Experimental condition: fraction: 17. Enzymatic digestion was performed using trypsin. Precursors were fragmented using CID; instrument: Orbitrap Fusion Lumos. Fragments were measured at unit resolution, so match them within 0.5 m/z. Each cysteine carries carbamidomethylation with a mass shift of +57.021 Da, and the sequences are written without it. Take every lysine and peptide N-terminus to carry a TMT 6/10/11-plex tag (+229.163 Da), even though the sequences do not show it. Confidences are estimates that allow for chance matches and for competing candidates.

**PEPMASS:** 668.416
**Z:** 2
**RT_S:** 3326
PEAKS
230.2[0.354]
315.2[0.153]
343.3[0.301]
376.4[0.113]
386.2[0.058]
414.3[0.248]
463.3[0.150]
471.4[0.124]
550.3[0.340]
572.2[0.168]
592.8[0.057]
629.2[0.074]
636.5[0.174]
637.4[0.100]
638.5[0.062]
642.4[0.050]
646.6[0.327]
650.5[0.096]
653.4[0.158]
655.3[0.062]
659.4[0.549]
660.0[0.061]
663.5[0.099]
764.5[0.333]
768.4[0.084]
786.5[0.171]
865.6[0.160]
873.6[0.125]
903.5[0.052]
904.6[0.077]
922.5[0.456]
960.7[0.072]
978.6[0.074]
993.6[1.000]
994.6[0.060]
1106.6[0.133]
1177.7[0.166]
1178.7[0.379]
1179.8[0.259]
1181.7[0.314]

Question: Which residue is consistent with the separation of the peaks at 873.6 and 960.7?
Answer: The two peaks differ by 87.1; this matches serine (S), residue mass 87.0.

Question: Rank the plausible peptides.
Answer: IAGTTLSSK
Estimated probability: 99%

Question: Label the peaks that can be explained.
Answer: 993.6 -> y8, 659.4 -> precursor-H2O^2+, 922.5 -> y7, 550.3 -> y3, 764.5 -> y5, 343.3 -> b1, 414.3 -> b2, 786.5 -> b6, 865.6 -> y6, 315.2 -> a1, 463.3 -> y2, 873.6 -> b7, 471.4 -> b3, 376.4 -> y1, 663.5 -> y4, 768.4 -> b6-H2O, 904.6 -> y7-H2O, 960.7 -> b8, 655.3 -> b5-H2O, 994.6 -> y8 isotope, 386.2 -> a2

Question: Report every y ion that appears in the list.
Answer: y1, y2, y3, y4, y5, y6, y7 and y8.